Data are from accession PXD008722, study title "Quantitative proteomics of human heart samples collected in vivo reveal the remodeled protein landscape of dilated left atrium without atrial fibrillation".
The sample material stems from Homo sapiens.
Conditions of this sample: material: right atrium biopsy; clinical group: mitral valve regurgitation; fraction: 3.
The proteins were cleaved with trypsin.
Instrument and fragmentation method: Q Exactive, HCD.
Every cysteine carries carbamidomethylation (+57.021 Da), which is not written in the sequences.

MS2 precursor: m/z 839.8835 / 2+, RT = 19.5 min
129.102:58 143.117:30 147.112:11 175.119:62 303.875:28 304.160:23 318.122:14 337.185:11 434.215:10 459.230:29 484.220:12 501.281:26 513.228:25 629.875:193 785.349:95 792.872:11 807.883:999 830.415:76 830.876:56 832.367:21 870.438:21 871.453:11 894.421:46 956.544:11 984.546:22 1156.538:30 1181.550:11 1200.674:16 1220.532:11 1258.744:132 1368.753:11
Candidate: SQSRPNDIM(ox)AEVCR
Match probability: 0.90
Mods: oxidation on M9
Molecular formula: C65H111N23O25S2
Monoisotopic mass: 1677.7563 Da
From protein: 5'-AMP-activated protein kinase catalytic subunit alpha-1 (PRKAA1, Q13131)
Residues: 413-426
Organism: Homo sapiens
Peak assignments: y1 at 175.119, y2-NH3 at 318.122, y3 at 434.215, b4 at 459.230, b7 at 785.349, precursor-CH4SO²⁺ at 807.883, y7-CH4SO at 830.415, precursor-H2O²⁺ at 830.876, y7 at 894.421, y10-CH4SO at 1156.538, b11-CH4SO at 1181.550, y10 at 1220.532